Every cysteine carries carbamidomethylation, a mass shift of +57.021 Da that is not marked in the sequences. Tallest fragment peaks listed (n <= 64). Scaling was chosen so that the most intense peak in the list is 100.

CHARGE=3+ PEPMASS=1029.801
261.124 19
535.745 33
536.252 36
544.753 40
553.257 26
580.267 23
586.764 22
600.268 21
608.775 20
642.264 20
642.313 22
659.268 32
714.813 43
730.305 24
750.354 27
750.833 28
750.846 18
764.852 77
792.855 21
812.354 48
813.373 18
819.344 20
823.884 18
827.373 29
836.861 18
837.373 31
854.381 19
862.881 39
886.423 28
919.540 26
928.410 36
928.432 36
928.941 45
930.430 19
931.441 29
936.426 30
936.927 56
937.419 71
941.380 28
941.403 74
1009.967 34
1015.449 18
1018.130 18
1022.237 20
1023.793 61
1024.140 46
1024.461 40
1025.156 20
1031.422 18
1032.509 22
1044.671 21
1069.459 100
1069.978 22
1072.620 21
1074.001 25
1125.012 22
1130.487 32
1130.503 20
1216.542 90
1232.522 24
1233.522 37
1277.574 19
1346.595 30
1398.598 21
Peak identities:
- y6, 812.35
- y7, 941.40
- y8, 1069.46
- y9, 1232.52
- y16²⁺, 936.43
- b6, 659.27
- b7, 730.31
- b9, 930.43
- b11²⁺, 544.75
- b12, 1216.54
- b12²⁺, 608.78
- b14²⁺, 714.81
- b16²⁺, 792.86
- b19²⁺, 928.43
- b20²⁺, 1009.97
- b21²⁺, 1074.00
- y2-NH3, 261.12
- y11-H2O, 1398.60
- b11-H2O²⁺, 535.75
- b12-NH3²⁺, 600.27
- b17-H2O²⁺, 827.37
- b18-H2O²⁺, 862.88
- precursor-H2O³⁺, 1023.79
- precursor-NH3³⁺, 1024.14
- b19²⁺ M+1, 928.94
- y16²⁺ M+1, 936.93
- y9 M+1, 1233.52
Ranking:
1. YHGDSVASLGTQPDVGSALYQENYEQMK | 90%
Specificity: one end was not made by the enzyme; Residues the ladder does not order: Y1-V6, S8-L9, G10-T11, P13-D14, V15-G16, S17-L19, N23-K28

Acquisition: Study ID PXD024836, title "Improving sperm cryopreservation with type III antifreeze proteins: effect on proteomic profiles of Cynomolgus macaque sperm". Sample details: organism: Macaca fascicularis; material: sperm. The protein sample was treated with trypsin for digestion. Mass spectrometer used: timsTOF Pro.